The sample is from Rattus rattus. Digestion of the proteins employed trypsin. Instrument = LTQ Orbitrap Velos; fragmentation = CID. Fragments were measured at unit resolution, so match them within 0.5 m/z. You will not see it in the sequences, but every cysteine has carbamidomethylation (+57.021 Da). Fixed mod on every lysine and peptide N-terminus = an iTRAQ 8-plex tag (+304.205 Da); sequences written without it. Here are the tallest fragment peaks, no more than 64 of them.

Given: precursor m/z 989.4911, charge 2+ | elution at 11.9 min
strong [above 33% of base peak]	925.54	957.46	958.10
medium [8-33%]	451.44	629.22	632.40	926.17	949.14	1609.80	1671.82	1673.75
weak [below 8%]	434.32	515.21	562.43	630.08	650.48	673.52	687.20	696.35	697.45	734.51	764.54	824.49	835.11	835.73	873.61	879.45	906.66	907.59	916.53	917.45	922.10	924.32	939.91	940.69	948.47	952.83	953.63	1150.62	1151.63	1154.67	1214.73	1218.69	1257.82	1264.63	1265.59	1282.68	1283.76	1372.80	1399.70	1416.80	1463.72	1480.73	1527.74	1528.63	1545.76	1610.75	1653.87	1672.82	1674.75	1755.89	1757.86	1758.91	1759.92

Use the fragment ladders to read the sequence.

Precursor: m/z 989.4911; charge: 2+; neutral mass: 1976.968 Da.

Take water plus a proton (19.018) as the start and read the y series from the C-terminus:
y1 451.44: +432.42 = K(+304.21)
y3 650.48: +199.04 = a gap (could be A + Q, in either order)
y4 764.54: +114.06 = N
y6 906.66: +142.12 = perhaps A + A
y8 1154.67: +248.01 = a gap (could be F + T, or M(+15.99) + T, in either order)
y9 1282.68: +128.01 = Q
From: last y ion; to: whole peptide (MH+); difference: 695.29 = a gap that this step does not resolve

The b series goes from the N-terminus, and its starting value is a proton (1.007):
b 696.35: +695.34 = a gap that this step does not resolve
b 824.49: +128.14 = Q
b 925.54: +101.05 = T
b 1214.73: +289.19 = a gap (could be C(+57.02) + E, in either order)
b 1399.70: +184.97 = a gap (could be A + N, or G + Q, in either order)
Whole peptide (MH+, less water) minus the last b ion: 560.26 = a gap (could be K(+304.21) + Q, in either order)

Across the two ladders, b 925.54 to the complement of y 906.66: 146.78 = perhaps F, or M(+15.99)
Across the two ladders, b 1399.70 to the complement of y 650.48: 71.20 = A
Across the two ladders, b 1399.70 to the complement of y 451.44: 127.84 = Q

What the steps support is {695.34}QT{146.78}{142.12}NAQK; they leave the rest open.

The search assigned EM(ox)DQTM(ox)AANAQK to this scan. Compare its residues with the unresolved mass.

The gap of 695.34 is (itraq8)-EM(ox)D, calculated 695.310.
The gap of 146.78 is M(ox), calculated 147.035.
The gap of 142.12 is AA, calculated 142.074.
Its calculated mass is 1976.976 Da, and the precursor gives 1976.968.

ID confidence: 0.99
Annotation:
y1 451.44
y2-NH3 562.43
y3-H2O 632.40
y3 650.48
b3 696.35
b3 isotope 697.45
y4 764.54
b4 824.49
y6 906.66
b5 925.54
y8 1154.67
b8 1214.73
y9 1282.68
y9 isotope 1283.76
b10 1399.70